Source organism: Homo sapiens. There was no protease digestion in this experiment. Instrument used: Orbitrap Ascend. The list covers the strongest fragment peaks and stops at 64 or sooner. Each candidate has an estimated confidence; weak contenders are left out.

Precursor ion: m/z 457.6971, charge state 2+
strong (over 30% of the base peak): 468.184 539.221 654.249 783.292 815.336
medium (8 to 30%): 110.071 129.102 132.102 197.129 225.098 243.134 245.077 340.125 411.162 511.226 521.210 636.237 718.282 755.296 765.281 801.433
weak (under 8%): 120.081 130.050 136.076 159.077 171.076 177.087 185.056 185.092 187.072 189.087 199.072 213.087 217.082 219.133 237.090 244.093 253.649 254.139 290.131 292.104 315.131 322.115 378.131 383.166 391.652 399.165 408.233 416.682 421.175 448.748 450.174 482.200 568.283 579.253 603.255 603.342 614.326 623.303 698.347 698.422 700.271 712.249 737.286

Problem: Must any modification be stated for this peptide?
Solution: Nope.

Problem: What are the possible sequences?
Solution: HSDAGADEL [high, 99%]

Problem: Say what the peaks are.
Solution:
110.071  immonium H
132.102  y1+
159.077  internal DA-CO
187.072  internal DA
217.082  internal DE-CO
225.098  b2+
243.134  y2-H2O+
244.093  internal DAG
245.077  internal DE
315.131  internal DAGA
322.115  b3-H2O+
340.125  b3+
383.166  a4+
411.162  b4+
450.174  b5-H2O+
468.184  b5+
511.226  a6+
521.210  b6-H2O+
539.221  b6+
636.237  b7-H2O+
654.249  b7+
755.296  a8+
765.281  b8-H2O+
783.292  b8+